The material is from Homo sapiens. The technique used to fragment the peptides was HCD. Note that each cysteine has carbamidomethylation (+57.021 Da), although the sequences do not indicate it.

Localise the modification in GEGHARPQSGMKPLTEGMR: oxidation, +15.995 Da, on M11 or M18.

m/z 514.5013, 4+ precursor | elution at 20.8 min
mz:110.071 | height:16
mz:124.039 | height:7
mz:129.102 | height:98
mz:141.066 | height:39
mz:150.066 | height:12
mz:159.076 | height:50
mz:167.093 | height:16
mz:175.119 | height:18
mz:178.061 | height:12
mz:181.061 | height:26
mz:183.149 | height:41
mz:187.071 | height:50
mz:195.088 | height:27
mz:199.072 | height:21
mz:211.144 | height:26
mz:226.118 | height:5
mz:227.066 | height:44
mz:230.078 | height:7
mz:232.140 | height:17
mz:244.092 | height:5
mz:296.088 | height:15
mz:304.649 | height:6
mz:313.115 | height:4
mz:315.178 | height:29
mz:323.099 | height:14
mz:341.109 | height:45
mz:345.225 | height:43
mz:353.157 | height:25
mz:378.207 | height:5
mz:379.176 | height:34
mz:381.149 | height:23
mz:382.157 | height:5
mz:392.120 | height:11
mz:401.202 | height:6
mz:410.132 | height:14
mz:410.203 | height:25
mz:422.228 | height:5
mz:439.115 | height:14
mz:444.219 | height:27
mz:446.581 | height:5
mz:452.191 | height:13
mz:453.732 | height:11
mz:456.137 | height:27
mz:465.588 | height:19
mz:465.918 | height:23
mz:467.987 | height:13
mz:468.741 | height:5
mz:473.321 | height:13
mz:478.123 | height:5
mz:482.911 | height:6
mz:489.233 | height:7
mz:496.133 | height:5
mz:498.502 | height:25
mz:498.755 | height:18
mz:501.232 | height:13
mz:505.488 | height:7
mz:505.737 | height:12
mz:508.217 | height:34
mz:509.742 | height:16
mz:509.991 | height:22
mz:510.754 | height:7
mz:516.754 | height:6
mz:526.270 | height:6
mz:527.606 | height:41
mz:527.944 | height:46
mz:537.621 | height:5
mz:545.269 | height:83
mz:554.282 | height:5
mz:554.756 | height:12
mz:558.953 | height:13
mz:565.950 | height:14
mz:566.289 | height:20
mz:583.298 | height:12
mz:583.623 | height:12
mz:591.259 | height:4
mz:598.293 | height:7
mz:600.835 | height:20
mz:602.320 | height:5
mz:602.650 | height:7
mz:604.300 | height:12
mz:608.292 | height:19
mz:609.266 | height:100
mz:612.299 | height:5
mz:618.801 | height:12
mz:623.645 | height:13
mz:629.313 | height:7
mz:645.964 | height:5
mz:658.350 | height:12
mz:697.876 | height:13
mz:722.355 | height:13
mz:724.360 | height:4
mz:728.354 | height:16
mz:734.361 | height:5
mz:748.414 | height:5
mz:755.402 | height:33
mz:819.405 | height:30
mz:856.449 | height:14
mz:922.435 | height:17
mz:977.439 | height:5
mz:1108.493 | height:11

The residue carrying it is M18: GEGHARPQSGMKPLTEGM[+15.9949]R. M18 accounts for y3 at 379.176, y4 at 508.217 and y5 at 609.266, which M11 cannot do.

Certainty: 0.99
Peaks accounted for:
m/z 609.266: y5
m/z 545.269: y5-CH4SO
m/z 187.071: b2
m/z 159.076: a2
m/z 379.176: y3
m/z 508.217: y4
m/z 755.402: y7-CH4SO
m/z 819.405: y7
m/z 315.178: y3-CH4SO
m/z 444.219: y4-CH4SO
m/z 353.157: a4
m/z 410.203: y7++
m/z 498.502: precursor-CH4SO++++
m/z 381.149: b4
m/z 509.991: precursor-H2O++++
m/z 608.292: b6
m/z 498.755: precursor-CH4SO++++ isotope
m/z 175.119: y1
m/z 110.071: imm H
m/z 623.645: y17+++
m/z 452.191: b5
m/z 467.987: y17++++
m/z 558.953: y15+++
m/z 722.355: y6
m/z 554.756: b11++
m/z 618.801: b12++
m/z 658.350: y6-CH4SO
m/z 453.732: y16++++
m/z 1108.493: b11
m/z 489.233: b10++
m/z 304.649: b6++
m/z 482.911: b14+++
m/z 401.202: y7-H2O++
m/z 378.207: y7-CH4SO++
m/z 244.092: b3
m/z 977.439: b10
m/z 422.228: int(GHAR)
m/z 724.360: y13++
m/z 591.259: b6-NH3